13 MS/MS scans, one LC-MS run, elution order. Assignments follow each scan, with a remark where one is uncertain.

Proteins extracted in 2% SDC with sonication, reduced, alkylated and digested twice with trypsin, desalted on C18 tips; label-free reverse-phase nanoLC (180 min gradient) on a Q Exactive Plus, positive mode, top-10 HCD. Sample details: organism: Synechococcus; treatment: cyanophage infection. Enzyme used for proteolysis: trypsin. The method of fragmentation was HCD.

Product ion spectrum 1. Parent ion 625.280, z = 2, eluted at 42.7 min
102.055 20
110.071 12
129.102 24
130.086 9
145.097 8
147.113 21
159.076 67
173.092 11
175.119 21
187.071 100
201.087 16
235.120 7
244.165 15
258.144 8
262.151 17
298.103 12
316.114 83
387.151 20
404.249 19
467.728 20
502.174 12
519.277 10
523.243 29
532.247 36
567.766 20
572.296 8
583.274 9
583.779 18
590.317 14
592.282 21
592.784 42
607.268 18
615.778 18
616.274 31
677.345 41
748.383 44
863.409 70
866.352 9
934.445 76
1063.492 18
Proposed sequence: DAEAN(deam)ASADKEK
Chance of being right: 99%
Identified fragments: {"147.11": "y1", "404.25": "y3", "519.28": "y4", "590.32": "y5", "677.35": "y6", "748.38": "y7", "863.41": "y8", "934.45": "y9", "467.73": "y9(2+)", "1063.49": "y10", "532.25": "y10(2+)", "567.77": "y11(2+)", "187.07": "b2", "316.11": "b3", "387.15": "b4", "502.17": "b5", "129.10": "y1-H2O", "130.09": "y1-NH3", "258.14": "y2-H2O", "523.24": "y10-H2O(2+)", "298.10": "b3-H2O", "159.08": "a2", "616.27": "prec-H2O(2+)", "173.09": "int(AE-CO)", "201.09": "int(AE)", "102.06": "imm E"}

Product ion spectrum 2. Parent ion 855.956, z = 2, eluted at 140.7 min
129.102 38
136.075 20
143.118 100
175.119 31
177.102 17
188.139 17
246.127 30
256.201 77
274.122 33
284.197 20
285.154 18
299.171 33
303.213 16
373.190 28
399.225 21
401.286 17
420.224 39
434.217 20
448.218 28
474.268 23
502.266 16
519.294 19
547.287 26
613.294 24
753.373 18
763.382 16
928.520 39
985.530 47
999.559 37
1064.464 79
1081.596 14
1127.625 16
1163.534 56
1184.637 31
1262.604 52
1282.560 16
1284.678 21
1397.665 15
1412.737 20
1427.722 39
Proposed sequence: (cam)-IQQGEIPDILEDKR
Chance of being right: 65%
Close rivals: other 35%
Identified fragments: {"175.12": "y1", "303.21": "y2", "547.29": "y4", "985.53": "y8", "1284.68": "y11", "1412.74": "y12", "299.17": "b2", "613.29": "b5", "1081.60": "y9-NH3", "143.12": "a1"}

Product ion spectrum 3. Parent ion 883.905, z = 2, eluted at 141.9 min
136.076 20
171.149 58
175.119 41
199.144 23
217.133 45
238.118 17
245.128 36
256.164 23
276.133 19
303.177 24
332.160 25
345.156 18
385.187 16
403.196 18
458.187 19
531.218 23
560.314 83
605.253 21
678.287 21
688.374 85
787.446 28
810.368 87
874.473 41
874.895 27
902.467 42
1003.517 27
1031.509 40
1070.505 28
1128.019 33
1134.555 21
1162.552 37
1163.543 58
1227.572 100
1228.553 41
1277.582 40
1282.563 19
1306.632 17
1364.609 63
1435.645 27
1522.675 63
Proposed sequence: FPSASDMES(fo)VQGSIQR
Chance of being right: 85%
Close rivals: other 15%
Identified fragments: {"175.12": "y1", "303.18": "y2", "560.31": "y5", "688.37": "y6", "787.45": "y7", "902.47": "y8", "1031.51": "y9", "1162.55": "y10", "1277.58": "y11", "1364.61": "y12", "1435.65": "y13", "1522.68": "y14", "810.37": "y15(2+)", "245.13": "b2", "332.16": "b3", "403.20": "b4", "605.25": "b6", "385.19": "b4-H2O", "217.13": "a2", "874.90": "prec-H2O(2+)", "458.19": "int(PSASD)"}

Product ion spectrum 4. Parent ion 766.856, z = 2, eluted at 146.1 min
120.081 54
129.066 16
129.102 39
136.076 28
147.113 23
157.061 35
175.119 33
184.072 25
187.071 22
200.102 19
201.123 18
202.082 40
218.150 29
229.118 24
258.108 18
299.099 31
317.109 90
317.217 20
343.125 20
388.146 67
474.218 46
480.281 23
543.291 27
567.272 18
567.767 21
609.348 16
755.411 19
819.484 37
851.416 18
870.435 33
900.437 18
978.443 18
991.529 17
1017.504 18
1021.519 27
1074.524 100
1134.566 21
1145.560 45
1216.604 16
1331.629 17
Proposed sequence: (cam)-GSDAAGFDFQYVAK
Chance of being right: 70%
Close rivals: other 30%
Identified fragments: {"147.11": "y1", "218.15": "y2", "317.22": "y3", "480.28": "y4", "755.41": "y6", "870.44": "y7", "1017.50": "y8", "1074.52": "y9", "1145.56": "y10", "1216.60": "y11", "1331.63": "y12", "202.08": "b2", "317.11": "b3", "388.15": "b4", "129.10": "y1-H2O", "201.12": "y2-NH3", "184.07": "b2-H2O", "299.10": "b3-H2O", "129.07": "int(AG)", "187.07": "int(DA)", "200.10": "int(AAG)", "258.11": "int(DAA)", "120.08": "imm F", "136.08": "imm Y"}

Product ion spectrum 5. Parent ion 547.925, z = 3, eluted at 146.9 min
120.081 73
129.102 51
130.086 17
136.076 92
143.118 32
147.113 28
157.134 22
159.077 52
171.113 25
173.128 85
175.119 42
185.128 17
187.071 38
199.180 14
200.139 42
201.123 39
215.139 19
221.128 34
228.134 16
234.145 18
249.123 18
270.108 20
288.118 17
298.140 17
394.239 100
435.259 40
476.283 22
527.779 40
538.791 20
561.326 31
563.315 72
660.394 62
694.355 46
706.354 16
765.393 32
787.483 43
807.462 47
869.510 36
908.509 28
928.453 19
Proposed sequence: DSNPEAVYAMSSTLR selected as M+1
Chance of being right: 90%
Identified fragments: {"175.12": "y1", "476.28": "y4", "563.32": "y5", "694.36": "y6", "765.39": "y7", "928.45": "y8", "298.14": "int(PEA)", "136.08": "imm Y"}

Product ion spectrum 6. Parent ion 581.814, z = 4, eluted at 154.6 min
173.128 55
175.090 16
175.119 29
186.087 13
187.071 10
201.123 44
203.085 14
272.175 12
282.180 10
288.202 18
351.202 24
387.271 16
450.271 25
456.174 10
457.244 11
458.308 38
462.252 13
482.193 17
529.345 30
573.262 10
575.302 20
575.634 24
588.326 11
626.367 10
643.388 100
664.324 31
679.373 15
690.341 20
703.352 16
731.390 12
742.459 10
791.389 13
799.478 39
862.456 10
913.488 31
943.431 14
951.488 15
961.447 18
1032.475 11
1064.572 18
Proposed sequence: SLVQEGHSLITSGSQGVNAAVIR selected as M+1
Chance of being right: 98%
Identified fragments: {"175.12": "y1", "288.20": "y2", "387.27": "y3", "458.31": "y4", "529.35": "y5", "643.39": "y6", "742.46": "y7", "799.48": "y8", "201.12": "b2", "951.49": "b9", "1064.57": "b10", "791.39": "b16(2+)", "626.37": "y6-NH3", "282.18": "b3-H2O", "690.34": "b14-NH3(2+)", "173.13": "a2", "186.09": "int(QG)", "187.07": "int(EG)"}

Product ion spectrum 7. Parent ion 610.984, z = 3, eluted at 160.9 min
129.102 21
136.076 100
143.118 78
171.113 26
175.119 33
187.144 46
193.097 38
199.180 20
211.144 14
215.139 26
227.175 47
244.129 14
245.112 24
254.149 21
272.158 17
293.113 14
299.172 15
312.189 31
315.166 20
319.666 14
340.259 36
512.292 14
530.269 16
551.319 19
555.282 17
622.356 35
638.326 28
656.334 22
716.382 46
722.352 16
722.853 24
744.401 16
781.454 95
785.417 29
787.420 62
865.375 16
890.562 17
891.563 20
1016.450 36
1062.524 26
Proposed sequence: (cam)-IQQQTINYYAGLYAK
Chance of being right: 90%
Identified fragments: {"551.32": "y5", "622.36": "y6", "785.42": "y7", "1062.52": "y9", "171.11": "b1", "299.17": "b2", "555.28": "b4", "656.33": "b5", "129.10": "y1-H2O", "638.33": "b5-H2O", "143.12": "a1", "136.08": "imm Y"}

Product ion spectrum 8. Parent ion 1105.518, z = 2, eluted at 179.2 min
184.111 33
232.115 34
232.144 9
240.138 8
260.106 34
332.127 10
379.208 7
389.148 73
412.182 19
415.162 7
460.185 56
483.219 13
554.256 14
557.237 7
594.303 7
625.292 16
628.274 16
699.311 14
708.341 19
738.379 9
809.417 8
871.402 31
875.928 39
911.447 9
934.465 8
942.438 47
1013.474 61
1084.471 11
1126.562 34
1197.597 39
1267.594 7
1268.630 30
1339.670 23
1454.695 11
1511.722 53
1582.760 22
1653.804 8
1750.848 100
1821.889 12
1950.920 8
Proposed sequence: (cam)-AMEAPAAGDAAALAAYNNTFGR
Chance of being right: 70%
Close rivals: other 30%
Identified fragments: {"379.21": "y3", "594.30": "y5", "708.34": "y6", "871.40": "y7", "942.44": "y8", "1013.47": "y9", "1126.56": "y10", "1197.60": "y11", "1268.63": "y12", "1339.67": "y13", "1454.70": "y14", "1511.72": "y15", "1582.76": "y16", "1653.80": "y17", "1750.85": "y18", "875.93": "y18(2+)", "1821.89": "y19", "911.45": "y19(2+)", "1950.92": "y20", "260.11": "b2", "389.15": "b3", "460.19": "b4", "557.24": "b5", "628.27": "b6", "699.31": "b7", "1084.47": "b12", "332.13": "int(MEA)", "412.18": "int(PAAGD)", "483.22": "int(PAAGDA)"}

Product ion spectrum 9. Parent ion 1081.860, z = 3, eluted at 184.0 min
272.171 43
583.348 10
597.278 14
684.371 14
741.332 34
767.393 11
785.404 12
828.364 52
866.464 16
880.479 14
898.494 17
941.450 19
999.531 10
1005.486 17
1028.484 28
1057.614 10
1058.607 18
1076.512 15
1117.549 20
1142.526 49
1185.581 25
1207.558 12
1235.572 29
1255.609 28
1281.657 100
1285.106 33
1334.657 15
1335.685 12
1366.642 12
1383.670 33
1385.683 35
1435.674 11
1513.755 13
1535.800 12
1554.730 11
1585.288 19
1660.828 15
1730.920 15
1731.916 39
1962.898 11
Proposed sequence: LASDSPLTLTTEESGEQVQLNSLSGSYQMR selected as M+2
Chance of being right: 90%
Identified fragments: {"597.28": "y4", "741.33": "y6", "828.36": "y7", "941.45": "y8", "1028.48": "y9", "1142.53": "y10", "1255.61": "y11", "1383.67": "y12", "785.40": "b8", "898.49": "b9", "999.53": "b10", "1366.64": "y12-NH3", "767.39": "b8-H2O", "880.48": "b9-H2O"}

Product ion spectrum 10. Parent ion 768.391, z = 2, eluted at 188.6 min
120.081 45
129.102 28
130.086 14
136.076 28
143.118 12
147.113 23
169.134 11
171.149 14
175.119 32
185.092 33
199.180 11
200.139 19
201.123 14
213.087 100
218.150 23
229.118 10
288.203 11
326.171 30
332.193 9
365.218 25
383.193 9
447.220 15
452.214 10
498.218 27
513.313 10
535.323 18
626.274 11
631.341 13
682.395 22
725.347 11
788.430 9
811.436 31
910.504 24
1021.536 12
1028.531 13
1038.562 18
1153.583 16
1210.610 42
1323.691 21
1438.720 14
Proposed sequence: PDLGDQVEFGLFAK
Chance of being right: 99%
Identified fragments: {"147.11": "y1", "218.15": "y2", "365.22": "y3", "535.32": "y5", "682.40": "y6", "811.44": "y7", "910.50": "y8", "1038.56": "y9", "1153.58": "y10", "1210.61": "y11", "1323.69": "y12", "1438.72": "y13", "213.09": "b2", "326.17": "b3", "383.19": "b4", "498.22": "b5", "626.27": "b6", "725.35": "b7", "129.10": "y1-H2O", "130.09": "y1-NH3", "200.14": "y2-H2O", "201.12": "y2-NH3", "1021.54": "y9-NH3", "185.09": "a2", "229.12": "int(DL)", "447.22": "int(EFGL)", "120.08": "imm F"}

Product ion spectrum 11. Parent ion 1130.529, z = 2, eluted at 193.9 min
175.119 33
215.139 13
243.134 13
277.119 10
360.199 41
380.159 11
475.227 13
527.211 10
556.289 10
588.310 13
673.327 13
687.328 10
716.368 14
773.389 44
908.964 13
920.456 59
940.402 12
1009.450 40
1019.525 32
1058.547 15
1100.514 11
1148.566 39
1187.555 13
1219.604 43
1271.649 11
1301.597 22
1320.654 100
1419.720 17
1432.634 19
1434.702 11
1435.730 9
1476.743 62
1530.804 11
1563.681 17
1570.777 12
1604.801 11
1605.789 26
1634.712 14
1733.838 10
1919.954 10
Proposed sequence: YSFEQQ(deam)GVTAEVFGGALDGQR
Chance of being right: 55%
Close rivals: YSFEQ(deam)QGVTAEVFGGALDGQR 40%
The site of the modification is ambiguous.
Identified fragments for the leading candidate: {"175.12": "y1", "360.20": "y3", "475.23": "y4", "588.31": "y5", "716.37": "y7", "773.39": "y8", "920.46": "y9", "1019.53": "y10", "1148.57": "y11", "1219.60": "y12", "1320.65": "y13", "1419.72": "y14", "1476.74": "y15", "1605.79": "y16", "1733.84": "y17", "527.21": "b4", "940.40": "b8", "380.16": "b3-H2O", "277.12": "int(FE)"}

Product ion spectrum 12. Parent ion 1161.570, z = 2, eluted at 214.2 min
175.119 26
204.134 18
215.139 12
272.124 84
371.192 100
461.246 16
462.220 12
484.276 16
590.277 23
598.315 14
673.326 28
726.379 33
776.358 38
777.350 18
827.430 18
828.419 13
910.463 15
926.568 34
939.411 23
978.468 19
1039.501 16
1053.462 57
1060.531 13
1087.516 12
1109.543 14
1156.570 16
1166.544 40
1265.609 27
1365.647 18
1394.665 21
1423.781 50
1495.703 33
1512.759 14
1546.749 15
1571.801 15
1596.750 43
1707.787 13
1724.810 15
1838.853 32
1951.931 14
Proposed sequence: (cam)-VDVLNQTTEVINYWQEEGK
Chance of being right: 65%
Close rivals: VD(cam)VLNQTTEVINYWQEEGK 5%; other 30%
The site of the modification is ambiguous.
Identified fragments for the leading candidate: {"204.13": "y2", "462.22": "y4", "590.28": "y5", "776.36": "y6", "939.41": "y7", "1053.46": "y8", "1166.54": "y9", "1265.61": "y10", "1394.67": "y11", "1495.70": "y12", "1596.75": "y13", "1724.81": "y14", "1838.85": "y15", "1951.93": "y16", "272.12": "b2", "371.19": "b3", "484.28": "b4", "598.32": "b5", "726.38": "b6", "827.43": "b7", "1156.57": "b10", "1707.79": "y14-NH3", "910.46": "b8-H2O", "1039.50": "b9-H2O"}

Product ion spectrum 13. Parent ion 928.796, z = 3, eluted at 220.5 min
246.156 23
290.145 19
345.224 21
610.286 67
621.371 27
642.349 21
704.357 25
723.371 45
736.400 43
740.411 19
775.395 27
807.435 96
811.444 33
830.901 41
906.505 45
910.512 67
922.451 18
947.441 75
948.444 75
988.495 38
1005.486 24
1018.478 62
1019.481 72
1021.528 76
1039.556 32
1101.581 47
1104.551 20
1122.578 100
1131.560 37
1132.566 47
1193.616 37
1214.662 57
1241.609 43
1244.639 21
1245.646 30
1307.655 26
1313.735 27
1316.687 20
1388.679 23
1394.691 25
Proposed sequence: IDRLNQAVESDFSNATDVADYLVAR selected as M+2
Chance of being right: 99%
Identified fragments: {"246.16": "y2", "345.22": "y3", "621.37": "y5", "736.40": "y6", "807.44": "y7", "906.51": "y8", "1021.53": "y9", "1122.58": "y10", "1193.62": "y11", "1307.66": "y12", "1394.69": "y13", "740.41": "b6", "811.44": "b7", "910.51": "b8", "1039.56": "b9", "1241.61": "b11", "1388.68": "b12", "830.90": "b15(2+)", "723.37": "b6-NH3", "922.45": "prec-NH3(3+)"}